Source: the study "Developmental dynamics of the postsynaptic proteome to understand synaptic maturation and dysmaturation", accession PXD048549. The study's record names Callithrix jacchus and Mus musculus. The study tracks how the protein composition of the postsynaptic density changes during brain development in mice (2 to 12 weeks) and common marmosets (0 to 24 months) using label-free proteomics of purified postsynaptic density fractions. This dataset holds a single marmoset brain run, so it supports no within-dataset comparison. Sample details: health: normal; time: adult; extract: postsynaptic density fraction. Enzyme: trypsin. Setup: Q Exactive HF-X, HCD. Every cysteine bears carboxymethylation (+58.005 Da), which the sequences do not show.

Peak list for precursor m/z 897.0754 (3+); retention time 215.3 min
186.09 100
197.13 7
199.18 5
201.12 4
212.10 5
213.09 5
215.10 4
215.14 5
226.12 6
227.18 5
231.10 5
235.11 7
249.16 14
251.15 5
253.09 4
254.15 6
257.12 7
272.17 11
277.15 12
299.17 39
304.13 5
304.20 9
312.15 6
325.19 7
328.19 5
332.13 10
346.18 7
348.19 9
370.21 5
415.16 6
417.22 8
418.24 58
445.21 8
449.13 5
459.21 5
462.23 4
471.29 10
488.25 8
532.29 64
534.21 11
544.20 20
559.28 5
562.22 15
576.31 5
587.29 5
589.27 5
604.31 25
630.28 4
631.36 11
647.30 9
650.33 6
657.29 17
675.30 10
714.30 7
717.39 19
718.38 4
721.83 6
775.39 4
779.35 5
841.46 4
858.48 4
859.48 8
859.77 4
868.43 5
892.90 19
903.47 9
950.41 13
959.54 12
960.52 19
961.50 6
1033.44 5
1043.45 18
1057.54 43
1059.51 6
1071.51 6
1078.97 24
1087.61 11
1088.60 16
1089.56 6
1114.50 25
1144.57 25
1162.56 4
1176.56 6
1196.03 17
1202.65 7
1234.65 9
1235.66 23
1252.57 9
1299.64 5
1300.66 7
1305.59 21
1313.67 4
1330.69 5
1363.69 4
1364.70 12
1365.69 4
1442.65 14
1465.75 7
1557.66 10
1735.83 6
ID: GQLYAAWDGGLDHCSPGWLADGSVR (0.99)
Elemental formula: C118H169N33O38S
Calculated mass: 2688.2027 Da
Precursor error: +0.6 ppm
Explained intensity: 49%
Cleavages seen: 16 of 24
Species: Callithrix jacchus
Observed mass: 2688.204 Da
Termini: one end was not made by the enzyme
Order not shown by the fragments: G1-Q2, G9-L11, P16-G17, G22-R25
Fragment ions:
y4 418.24
y7 717.39
y8 903.47
y10 1057.54
y11 1144.57
y12 1305.59
y13 1442.65
y13^2+ 721.83
y14 1557.66
y14^2+ 779.35
y17^2+ 892.90
y18^2+ 950.41
y21^2+ 1114.50
y22^2+ 1196.03
y23^2+ 1252.57
b2 186.09
b3 299.17
b4 462.23
b6 604.31
b19^2+ 1043.45
b20^2+ 1078.97
b4-NH3 445.21
b6-NH3 587.29
internal-YA 235.11
internal-LY-CO 249.16
internal-DH 253.09
internal-LY 277.15
internal-LYA 348.19